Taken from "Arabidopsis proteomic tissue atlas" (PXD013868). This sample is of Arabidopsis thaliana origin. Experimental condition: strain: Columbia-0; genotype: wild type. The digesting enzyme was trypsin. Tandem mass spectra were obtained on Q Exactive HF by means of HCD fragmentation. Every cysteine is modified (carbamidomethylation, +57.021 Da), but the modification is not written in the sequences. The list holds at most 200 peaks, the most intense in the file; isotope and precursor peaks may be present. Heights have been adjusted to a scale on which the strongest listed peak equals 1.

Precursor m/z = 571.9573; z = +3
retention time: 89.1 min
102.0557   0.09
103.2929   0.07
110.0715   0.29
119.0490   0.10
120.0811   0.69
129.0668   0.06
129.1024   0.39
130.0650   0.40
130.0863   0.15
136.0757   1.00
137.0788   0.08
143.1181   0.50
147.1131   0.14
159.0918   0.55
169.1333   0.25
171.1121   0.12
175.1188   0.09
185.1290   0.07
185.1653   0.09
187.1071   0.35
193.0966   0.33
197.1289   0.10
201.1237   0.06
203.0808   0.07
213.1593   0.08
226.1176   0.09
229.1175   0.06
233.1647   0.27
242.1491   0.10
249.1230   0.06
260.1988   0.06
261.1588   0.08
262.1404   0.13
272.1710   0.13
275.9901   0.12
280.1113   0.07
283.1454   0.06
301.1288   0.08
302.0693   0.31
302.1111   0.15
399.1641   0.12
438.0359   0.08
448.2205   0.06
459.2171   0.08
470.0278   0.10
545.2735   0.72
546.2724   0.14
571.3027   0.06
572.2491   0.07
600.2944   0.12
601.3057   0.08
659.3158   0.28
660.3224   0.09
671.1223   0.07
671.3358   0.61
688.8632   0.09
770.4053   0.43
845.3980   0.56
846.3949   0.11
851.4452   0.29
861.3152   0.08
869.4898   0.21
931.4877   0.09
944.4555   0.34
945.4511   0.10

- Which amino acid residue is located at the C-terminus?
  K, that is, lysine.

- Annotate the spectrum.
  129.1024 = y1-H2O | 130.0863 = y1-NH3 | 147.1131 = y1 | 159.0918 = immonium W | 226.1176 = b2-H2O | 242.1491 = int. GLA | 262.1404 = y2 | 399.1641 = int. PWD | 448.2205 = y3 | 545.2735 = y4 | 546.2724 = y4 M+1 | 600.2944 = b6 | 659.3158 = y5 | 660.3224 = y5 M+1 | 671.3358 = b7 | 770.4053 = b8 | 845.3980 = y6 | 846.3949 = y6 M+1 | 944.4555 = y7 | 945.4511 = y7 M+1

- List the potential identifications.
  KDGLADAVVWNPWDK, 99%

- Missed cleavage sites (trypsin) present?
  1, namely after K1.

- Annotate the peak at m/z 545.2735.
  The ion y4 accounts for m/z 545.2735: the last 4 residues (PWDK), charge 1+.

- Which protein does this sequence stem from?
  glucose-6-phosphate 1-epimerase (At5g57330, A0A178UC08), residues 237 to 251.

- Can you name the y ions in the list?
  y1, y2, y3, y4, y5, y6 and y7.